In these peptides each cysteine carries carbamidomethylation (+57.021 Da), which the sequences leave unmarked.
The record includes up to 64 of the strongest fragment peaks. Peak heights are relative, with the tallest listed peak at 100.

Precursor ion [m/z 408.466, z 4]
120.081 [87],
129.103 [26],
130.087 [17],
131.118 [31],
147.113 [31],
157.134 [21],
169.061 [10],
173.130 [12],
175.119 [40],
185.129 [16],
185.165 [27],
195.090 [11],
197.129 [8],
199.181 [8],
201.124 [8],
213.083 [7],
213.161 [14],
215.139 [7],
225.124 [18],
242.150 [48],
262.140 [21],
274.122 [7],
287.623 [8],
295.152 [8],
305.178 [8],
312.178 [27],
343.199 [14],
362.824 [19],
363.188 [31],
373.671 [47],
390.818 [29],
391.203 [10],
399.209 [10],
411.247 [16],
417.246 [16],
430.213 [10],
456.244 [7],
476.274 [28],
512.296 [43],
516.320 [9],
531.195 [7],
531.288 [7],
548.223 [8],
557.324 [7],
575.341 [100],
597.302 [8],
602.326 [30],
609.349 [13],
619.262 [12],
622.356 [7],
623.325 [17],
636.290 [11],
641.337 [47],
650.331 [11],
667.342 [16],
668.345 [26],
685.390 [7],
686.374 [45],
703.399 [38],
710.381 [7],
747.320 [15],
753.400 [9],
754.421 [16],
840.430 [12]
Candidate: QGQGHGAQLLETVHR (prob. 99%)
Chemical formula: C68H111N25O22
Species: Homo sapiens
Precursor neutral mass: 1629.835 Da
Peptide ends: one end was not made by the enzyme
Residues the ladder does not order: Q1-A7, Q8-L9
Annotated peaks: b2-NH3 169.06; y1 175.12; b6-H2O(2+) 274.12; y2-NH3 295.15; y2 312.18; b8-H2O(2+) 373.67; y3 411.25; b9-H2O(2+) 430.21; y4 512.30; b6-NH3 548.22; b7-NH3 619.26; y5-H2O 623.33; b7 636.29; y5 641.34; b8-NH3 747.32; y6 754.42

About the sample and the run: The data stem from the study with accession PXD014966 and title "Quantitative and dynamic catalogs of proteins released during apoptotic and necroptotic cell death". The sample comes from Homo sapiens. Conditions of this sample: time: 3 h; method: label-free. The proteins had been digested by trypsin. Fragmentation was carried out by HCD.